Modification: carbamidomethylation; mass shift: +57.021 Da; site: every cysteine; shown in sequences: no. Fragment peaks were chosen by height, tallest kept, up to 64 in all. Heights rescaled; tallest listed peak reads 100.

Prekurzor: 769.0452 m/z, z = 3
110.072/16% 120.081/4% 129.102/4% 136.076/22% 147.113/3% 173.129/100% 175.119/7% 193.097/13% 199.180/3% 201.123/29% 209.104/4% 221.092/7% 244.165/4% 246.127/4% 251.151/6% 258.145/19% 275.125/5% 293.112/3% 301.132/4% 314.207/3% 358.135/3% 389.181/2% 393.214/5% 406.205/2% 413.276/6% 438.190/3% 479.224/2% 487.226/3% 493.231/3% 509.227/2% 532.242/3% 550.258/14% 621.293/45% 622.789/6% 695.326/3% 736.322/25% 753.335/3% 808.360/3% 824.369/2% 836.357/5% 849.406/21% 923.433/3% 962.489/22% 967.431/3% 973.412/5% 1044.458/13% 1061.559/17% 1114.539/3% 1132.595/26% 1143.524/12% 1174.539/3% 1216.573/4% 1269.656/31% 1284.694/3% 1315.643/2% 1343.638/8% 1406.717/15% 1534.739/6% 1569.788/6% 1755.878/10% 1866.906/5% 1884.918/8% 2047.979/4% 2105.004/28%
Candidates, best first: {"SLGYESVYHHAVIIDAGSSGSR": 0.99}
Mods: none; Elemental formula: C100H153N29O34; Calculated monoisotopic mass: 2304.1135 Da; Explained intensity: 78%; Cleavages seen: 14 of 21; Measured neutral mass: 2304.114 Da
Peak assignments:
y1	175.119
y4	406.205
y7	621.293
y8	736.322
y9	849.406
y10	962.489
y11	1061.559
y12	1132.595
y13	1269.656
y14	1406.717
y18	1884.918
y19	2047.979
y20	2105.004
b2	201.123
b3	258.145
b11++	622.789
b12	1343.638
b16	1755.878
y4-NH3	389.181
y18-H2O	1866.906
b5-H2O	532.242
a2	173.129
a12	1315.643
internal GY-CO	193.097
internal HA	209.104
internal GY	221.092
internal HH	275.125
internal YE	293.112
internal YH	301.132
internal YHH	438.190
internal YHHA	509.227
H immonium	110.072
Y immonium	136.076

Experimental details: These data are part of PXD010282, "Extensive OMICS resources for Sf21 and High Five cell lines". Species listed for the study: Spodoptera frugiperda and Trichoplusia ni. Sample details: strain: Sf21; material: cells; extract: tryptic peptides, high pH reversed-phase prefractionated; method: MaxQuant Andromeda peak list, HCD FTMS. Digestion protease: trypsin. Peaks come from MaxQuant's processed lists, in which most multiply charged fragments are given as 1+.